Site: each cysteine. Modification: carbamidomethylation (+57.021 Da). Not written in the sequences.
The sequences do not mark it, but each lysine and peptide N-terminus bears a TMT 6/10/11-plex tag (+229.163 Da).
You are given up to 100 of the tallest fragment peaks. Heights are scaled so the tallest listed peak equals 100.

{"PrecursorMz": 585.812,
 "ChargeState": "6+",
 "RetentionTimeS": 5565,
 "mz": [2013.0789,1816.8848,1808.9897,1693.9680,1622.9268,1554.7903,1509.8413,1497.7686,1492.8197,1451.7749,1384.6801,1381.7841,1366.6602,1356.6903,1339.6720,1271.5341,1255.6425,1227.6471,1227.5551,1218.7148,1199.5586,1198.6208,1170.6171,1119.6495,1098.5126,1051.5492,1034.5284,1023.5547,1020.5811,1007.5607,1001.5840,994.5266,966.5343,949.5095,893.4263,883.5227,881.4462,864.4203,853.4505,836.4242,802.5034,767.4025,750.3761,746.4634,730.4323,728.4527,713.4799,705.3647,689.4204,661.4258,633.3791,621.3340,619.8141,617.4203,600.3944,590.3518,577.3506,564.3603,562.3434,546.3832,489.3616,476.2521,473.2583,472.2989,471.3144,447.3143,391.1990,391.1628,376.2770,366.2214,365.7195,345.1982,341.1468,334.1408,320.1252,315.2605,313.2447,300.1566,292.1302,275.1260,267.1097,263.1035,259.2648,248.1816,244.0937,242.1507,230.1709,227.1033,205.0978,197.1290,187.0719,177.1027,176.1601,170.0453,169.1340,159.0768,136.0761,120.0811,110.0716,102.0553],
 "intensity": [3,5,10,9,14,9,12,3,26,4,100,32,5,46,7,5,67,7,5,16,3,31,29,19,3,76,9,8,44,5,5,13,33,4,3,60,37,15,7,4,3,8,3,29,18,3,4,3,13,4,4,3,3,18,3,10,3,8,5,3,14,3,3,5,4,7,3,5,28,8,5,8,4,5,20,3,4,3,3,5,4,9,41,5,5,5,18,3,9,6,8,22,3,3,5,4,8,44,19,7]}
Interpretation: DRHENIGFGEIGFDALQYVVHHEQLK, 99%
Chemical formula: C153[13C]8H243N41[15N]2O45; Monoisotopic mass: 3508.8257 Da; Backbone bonds with an ion: 23 of 25; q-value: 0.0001; Observed mass: 3508.828 Da
Peak annotations:
102.0553	immonium E
110.0716	immonium H
120.0811	immonium F
136.0761	immonium Y
159.0768	internal GE-CO
177.1027	internal GF-CO
187.0719	internal GE
205.0978	internal GF
230.1709	cleaved tag
242.1507	b2-H2O 2+
244.0937	internal EN
263.1035	internal FD
267.1097	internal HE
275.1260	internal HH
292.1302	internal QY
300.1566	internal GEI
320.1252	internal GFD
334.1408	internal FGE
345.1982	b1
376.2770	y1
391.1628	internal GFGE
391.1990	internal QYV
476.2521	internal ALQY
489.3616	y2
600.3944	y3-NH3
617.4203	y3
619.8141	b9-NH3 2+
621.3340	b3-NH3
728.4527	y4-H2O
746.4634	y4
750.3761	b4-NH3
767.4025	b4
853.4505	a5
864.4203	b5-NH3
881.4462	b5
883.5227	y5
966.5343	a6
994.5266	b6
1020.5811	y6
1023.5547	a7
1034.5284	b7-NH3
1051.5492	b7
1119.6495	y7
1170.6171	precursor 3+
1198.6208	b8
1218.7148	y8
1227.6471	a9
1255.6425	b9
1356.6903	a10
1381.7841	y9
1384.6801	b10
1492.8197	y10-NH3
1497.7686	b11
1509.8413	y10
1554.7903	b12
1622.9268	y11
1693.9680	y12
1808.9897	y13
1816.8848	b14
2013.0789	y15

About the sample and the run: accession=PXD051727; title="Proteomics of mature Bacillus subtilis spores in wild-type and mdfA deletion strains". The sample under study is from Bacillus subtilis PY79. Sample conditions: strain: PY79; material: mature spores; extract: high pH reversed-phase peptide fraction; fraction: 4. Protease for the digest: trypsin. Mass spectrometer used: Orbitrap Fusion.